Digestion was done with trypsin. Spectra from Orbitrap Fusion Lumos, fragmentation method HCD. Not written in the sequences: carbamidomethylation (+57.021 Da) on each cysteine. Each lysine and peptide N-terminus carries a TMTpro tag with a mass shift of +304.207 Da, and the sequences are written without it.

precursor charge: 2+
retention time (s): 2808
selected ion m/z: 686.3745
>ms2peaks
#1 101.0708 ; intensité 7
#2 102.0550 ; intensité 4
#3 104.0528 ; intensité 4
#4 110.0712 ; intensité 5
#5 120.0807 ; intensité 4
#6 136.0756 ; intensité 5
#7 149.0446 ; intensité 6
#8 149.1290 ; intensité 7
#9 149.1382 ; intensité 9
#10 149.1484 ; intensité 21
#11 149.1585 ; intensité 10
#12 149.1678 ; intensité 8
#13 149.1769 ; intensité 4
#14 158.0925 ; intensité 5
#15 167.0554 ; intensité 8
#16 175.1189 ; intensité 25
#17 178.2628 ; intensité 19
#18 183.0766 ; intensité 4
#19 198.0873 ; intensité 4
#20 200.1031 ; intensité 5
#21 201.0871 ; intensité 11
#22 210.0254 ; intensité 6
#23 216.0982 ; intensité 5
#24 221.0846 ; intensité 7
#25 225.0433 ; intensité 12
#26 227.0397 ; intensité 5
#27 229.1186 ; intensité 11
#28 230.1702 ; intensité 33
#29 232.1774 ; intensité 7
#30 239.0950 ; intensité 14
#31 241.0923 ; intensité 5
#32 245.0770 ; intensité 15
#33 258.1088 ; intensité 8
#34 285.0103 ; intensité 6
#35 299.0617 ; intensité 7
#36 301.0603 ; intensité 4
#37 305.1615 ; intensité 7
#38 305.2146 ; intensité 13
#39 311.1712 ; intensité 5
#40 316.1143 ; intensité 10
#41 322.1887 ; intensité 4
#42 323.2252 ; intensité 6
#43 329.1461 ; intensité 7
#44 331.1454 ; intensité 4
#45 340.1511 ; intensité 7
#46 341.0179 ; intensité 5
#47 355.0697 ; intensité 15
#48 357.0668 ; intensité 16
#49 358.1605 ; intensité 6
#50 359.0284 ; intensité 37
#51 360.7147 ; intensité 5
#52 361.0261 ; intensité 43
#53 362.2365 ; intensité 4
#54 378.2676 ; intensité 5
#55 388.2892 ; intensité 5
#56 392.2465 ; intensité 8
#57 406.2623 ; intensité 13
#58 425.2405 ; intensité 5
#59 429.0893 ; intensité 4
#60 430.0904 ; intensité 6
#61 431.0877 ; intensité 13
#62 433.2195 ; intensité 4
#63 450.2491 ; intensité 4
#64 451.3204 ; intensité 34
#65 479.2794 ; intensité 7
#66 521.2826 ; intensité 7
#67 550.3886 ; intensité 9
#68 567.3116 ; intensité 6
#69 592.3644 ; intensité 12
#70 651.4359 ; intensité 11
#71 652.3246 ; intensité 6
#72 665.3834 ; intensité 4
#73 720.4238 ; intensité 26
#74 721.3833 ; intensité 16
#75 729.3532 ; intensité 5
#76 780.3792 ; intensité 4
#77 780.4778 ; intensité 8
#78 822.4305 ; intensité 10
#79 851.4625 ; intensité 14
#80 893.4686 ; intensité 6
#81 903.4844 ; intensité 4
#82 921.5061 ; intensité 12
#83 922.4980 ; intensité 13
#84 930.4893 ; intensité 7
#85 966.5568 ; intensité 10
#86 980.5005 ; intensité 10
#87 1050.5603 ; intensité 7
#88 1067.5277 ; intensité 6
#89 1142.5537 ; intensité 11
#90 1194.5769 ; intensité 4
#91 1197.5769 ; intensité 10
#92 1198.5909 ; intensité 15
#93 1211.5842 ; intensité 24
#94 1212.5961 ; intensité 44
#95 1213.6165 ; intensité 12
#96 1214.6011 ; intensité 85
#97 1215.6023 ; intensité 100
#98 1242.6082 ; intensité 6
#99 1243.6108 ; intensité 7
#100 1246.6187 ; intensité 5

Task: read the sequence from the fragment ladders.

The precursor, m/z 686.3745 with charge state 2+, has neutral mass 1370.734 Da.

In the y series, reading runs from the C-terminus and begins at water plus a proton (19.018):
y1 175.1189: +156.1011 = R
y2 322.1887: +147.0698 = F
y3 450.2491: +128.0604 = Q
y4 521.2826: +71.0335 = A
y5 652.3246: +131.0420 = M
y6 780.3792: +128.0546 = Q
y7 893.4686: +113.0894 = L/I
y8 980.5005: +87.0319 = S
The whole peptide (MH+) lies 391.24 above the last y ion, matching S with the terminal +304.21

b-ion ladder, read starting at the N-terminus, from a single proton (1.007):
b1 392.2465: +391.2392 = S with the terminal +304.21
b2 479.2794: +87.0329 = S
b3 592.3644: +113.0850 = L/I
b4 720.4238: +128.0594 = Q
b5 851.4625: +131.0387 = M
b6 922.4980: +71.0355 = A
b7 1050.5603: +128.0623 = Q
From the last b ion to the whole peptide (MH+, less water): 303.17 = perhaps F + R (order unknown)

For the matched peptide, SSLQMAQFR, the calculated mass is 1370.730 Da. Telling L from I takes more than these masses.

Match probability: 0.99
Identified fragments: {"imm(Q)": 101.0708, "imm(M)": 104.0528, "imm(F)": 120.0807, "y1-NH3+": 158.0925, "y1+": 175.1189, "y2-NH3+": 305.1615, "whole tag": 305.2146, "y2+": 322.1887, "b1+": 392.2465, "y3-NH3+": 433.2195, "y3+": 450.2491, "b2+": 479.2794, "y4+": 521.2826, "b3+": 592.3644, "y5+": 652.3246, "b4+": 720.4238, "y6+": 780.3792, "b5+": 851.4625, "y7+": 893.4686, "b6+": 922.4980, "y8+": 980.5005, "b7+": 1050.5603}